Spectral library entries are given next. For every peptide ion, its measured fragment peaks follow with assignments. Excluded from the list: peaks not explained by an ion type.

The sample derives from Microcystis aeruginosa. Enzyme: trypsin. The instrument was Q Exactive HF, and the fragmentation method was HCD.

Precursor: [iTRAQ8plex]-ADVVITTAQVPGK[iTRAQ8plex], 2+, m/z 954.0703
101.071 <4> Imm-Q
305.207 <32> tag ion
376.242 <19> b1
451.314 <37> y1
491.271 <71> b2
590.337 <31> b3
605.386 <100> y3
689.409 <38> b4
704.448 <9> y4
802.491 <26> b5
885.526 <4> b6-18
903.539 <5> b6
986.567 <9> b7-18
1004.592 <4> b7
1057.608 <10> b8-18
1075.618 <8> b8
1105.633 <4> y8
1203.683 <20> b9
1302.754 <5> b10
Confidence: 99%

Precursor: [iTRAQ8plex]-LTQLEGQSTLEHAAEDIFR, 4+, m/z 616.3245
101.071 <54> Imm-Q
102.055 <37> Imm-E
110.071 <69> Imm-H
158.092 <11> y1-17
175.118 <54> y1
322.187 <11> y2
390.294 <14> a1
418.291 <100> b1
435.270 <42> y3
479.737 <17> y8(2+)
501.328 <44> b2-18
519.339 <20> b2
550.297 <15> y4
629.384 <17> b3-18
647.396 <70> b3
750.374 <35> y6
760.475 <12> b4
821.412 <51> y7
958.472 <41> y8
1087.510 <22> y9
Confidence: 99%

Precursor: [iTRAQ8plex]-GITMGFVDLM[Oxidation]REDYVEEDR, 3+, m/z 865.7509
102.055 <7> Imm-E
112.087 <12> Imm-R-17
136.075 <23> Imm-Y
158.091 <14> y1-17
175.118 <100> y1
273.117 <8> y2-17
290.144 <45> y2
362.229 <60> b1
419.187 <18> y3
447.319 <14> a2
475.314 <23> b2
558.353 <7> b3-18
576.361 <14> b3
647.289 <7> y5
764.423 <13> b5
810.356 <30> y6
844.412 <25> parent-64(3+)
911.488 <9> b6
1125.585 <11> b8
Confidence: 99%

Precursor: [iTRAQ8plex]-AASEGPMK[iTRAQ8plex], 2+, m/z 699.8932
305.209 <39> tag ion
348.252 <7> a1
376.245 <100> b1
419.291 <10> a2
447.282 <34> b2
451.315 <44> y1
506.323 <6> a3
516.307 <9> b3-18
534.316 <16> b3
635.364 <6> a4
645.348 <7> b4-18
663.357 <18> b4
679.404 <10> y3
720.377 <25> b5
736.428 <22> y4
948.471 <10> b7
952.503 <8> y6
1023.536 <13> y7
Confidence: 98%

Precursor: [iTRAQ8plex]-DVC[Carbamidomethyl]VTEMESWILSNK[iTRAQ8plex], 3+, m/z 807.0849
102.055 <18> Imm-E
104.053 <13> Imm-M
159.092 <100> Imm-W
305.208 <48> tag ion
420.235 <16> b1
451.313 <61> y1
565.355 <13> y2
652.391 <26> y3
679.335 <12> b3
765.480 <20> y4
1008.488 <19> b6
Confidence: 99%